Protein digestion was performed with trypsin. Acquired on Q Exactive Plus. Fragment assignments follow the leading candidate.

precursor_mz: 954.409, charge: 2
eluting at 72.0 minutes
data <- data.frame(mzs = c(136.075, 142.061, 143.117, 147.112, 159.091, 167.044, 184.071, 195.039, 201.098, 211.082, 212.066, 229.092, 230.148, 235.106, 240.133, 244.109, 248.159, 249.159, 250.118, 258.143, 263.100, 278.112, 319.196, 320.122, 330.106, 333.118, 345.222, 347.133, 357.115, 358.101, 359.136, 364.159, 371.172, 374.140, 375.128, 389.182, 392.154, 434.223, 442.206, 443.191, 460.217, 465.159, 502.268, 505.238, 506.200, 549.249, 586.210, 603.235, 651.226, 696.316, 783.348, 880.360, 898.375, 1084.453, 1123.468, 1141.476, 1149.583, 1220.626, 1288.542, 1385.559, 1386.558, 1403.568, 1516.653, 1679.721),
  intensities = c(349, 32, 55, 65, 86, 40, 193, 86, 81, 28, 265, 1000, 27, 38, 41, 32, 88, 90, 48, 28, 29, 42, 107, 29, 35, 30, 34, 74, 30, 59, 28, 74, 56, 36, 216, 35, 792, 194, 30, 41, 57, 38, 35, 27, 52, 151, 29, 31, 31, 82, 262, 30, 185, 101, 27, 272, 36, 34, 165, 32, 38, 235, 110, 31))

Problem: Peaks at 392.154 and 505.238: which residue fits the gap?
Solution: The gap is 113.084, which matches leucine or isoleucine (L/I), residue mass 113.084.

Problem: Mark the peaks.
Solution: y1 +K at 147.112; y2 +T at 248.159; y3 +A at 319.196; y4 +D at 434.223; y5 +D at 549.249; y6 +F at 696.316; y7 +S at 783.348; y8 +D at 898.375; y9 +W at 1084.453; y10 +G at 1141.476; y11 +F at 1288.542; y12 +D at 1403.568; y13 +I at 1516.653; y14 +Y at 1679.721; b2 +NN at 229.092; b3 +Y at 392.154; b4 +I at 505.238; y2-18 at 230.148; y8-18 at 880.360; y10-18 at 1123.468; y12-18 at 1385.559; b2-18 at 211.082; b2-17 at 212.066; b3-17 at 375.128; b5-17 at 603.235; a2 at 201.098; a3 at 364.159; internal-SF at 235.106; internal-GW at 244.109; internal-NY-28 at 250.118; internal-DF at 263.100; internal-NY at 278.112; internal-DFG at 320.122; internal-GWD at 359.136; internal-DSFD at 465.159; internal-DFGW at 506.200; Imm-Y at 136.075; Imm-W at 159.091; y12-18 isotope at 1386.558

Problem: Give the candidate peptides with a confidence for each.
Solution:
1. NNYIDFGWDSFDDATK: 99%

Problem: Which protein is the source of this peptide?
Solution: Protein fucoxanthin chlorophyll a/c protein (Lhcf9, B7G955), residues 148 to 163.